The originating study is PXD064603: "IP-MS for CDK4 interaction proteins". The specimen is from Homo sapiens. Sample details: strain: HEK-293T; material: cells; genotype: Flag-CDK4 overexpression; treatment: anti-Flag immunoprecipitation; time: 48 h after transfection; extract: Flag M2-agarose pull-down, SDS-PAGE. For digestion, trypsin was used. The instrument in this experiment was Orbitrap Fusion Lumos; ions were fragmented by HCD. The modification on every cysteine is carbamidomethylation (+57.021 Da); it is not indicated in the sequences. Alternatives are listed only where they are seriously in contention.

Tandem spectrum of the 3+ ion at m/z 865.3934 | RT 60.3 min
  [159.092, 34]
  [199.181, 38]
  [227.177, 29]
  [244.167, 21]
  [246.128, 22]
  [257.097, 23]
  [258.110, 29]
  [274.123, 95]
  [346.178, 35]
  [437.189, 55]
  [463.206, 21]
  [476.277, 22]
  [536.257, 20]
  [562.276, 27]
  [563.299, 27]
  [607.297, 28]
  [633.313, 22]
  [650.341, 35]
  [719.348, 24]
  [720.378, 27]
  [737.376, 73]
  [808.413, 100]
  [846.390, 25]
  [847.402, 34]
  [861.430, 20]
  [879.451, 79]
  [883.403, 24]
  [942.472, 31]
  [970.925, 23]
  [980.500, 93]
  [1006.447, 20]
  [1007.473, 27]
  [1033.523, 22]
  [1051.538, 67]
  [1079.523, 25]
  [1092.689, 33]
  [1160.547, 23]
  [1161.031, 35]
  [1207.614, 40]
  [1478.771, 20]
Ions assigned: no ion series assigned
Peptide candidates: no reliable match